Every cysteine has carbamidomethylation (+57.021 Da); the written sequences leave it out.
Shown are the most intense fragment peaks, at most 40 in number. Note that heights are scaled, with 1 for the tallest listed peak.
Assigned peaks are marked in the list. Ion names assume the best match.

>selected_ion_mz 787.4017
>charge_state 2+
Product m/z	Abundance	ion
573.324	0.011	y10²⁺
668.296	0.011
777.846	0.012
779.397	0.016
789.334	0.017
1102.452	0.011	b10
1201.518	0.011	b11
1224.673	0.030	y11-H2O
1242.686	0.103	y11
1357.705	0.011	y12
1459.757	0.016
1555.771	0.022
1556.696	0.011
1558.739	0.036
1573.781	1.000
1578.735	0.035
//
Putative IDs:
1) DTDPHTNTGYVIIK (0.90)
Modified residues: none | Precursor error: +6.6 ppm | Bond coverage: 5 of 13 | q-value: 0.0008 | From protein: Cadherin-17 (CDH17, Q12864) | Location: 503-516 | Protein's organism: Homo sapiens | Cleavage: one end was not made by the enzyme | Order taken from the database: D1-T2, H5-Y10, I12-K14

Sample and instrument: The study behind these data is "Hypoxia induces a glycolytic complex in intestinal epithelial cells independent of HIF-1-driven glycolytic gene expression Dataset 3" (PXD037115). Taxonomy: Homo sapiens. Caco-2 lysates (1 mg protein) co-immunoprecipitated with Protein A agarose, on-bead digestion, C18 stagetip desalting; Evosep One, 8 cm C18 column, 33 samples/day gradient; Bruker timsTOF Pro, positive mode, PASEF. Recorded for this sample: strain: Caco-2; material: cells. Enzymatic digestion was performed using trypsin. These are deconvoluted peaks, so an ion of higher charge, the precursor included, can appear at its 1+ m/z.